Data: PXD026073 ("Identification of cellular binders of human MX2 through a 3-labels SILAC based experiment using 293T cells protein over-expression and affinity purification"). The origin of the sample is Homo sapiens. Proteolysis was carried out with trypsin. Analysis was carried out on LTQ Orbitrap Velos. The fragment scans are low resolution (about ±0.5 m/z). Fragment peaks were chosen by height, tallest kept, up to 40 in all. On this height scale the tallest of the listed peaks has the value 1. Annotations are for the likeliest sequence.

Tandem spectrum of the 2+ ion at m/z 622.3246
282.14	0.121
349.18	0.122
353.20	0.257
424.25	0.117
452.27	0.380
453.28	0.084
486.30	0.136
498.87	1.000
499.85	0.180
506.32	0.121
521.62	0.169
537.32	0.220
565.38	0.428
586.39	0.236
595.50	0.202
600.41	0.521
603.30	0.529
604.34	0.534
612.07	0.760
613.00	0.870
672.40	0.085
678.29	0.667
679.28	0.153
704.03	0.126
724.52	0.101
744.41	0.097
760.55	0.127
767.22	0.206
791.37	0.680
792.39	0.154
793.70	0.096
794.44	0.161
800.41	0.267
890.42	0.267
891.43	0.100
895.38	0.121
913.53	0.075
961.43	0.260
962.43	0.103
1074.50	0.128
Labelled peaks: 349.18 [y3 +PAR[+6.0201]], 486.30 [y4 +H], 672.40 [y5 +W], 800.41 [y7 +GA], 913.53 [y8 +I], 537.32 [y9++ +C[+57.0215]], 895.38 [b8], 613.00 [prec-H2O++]
Sequence: VAC[+57.0215]IGAWHPAR[+6.0201] (likely)
Precursor neutral mass: 1242.635 Da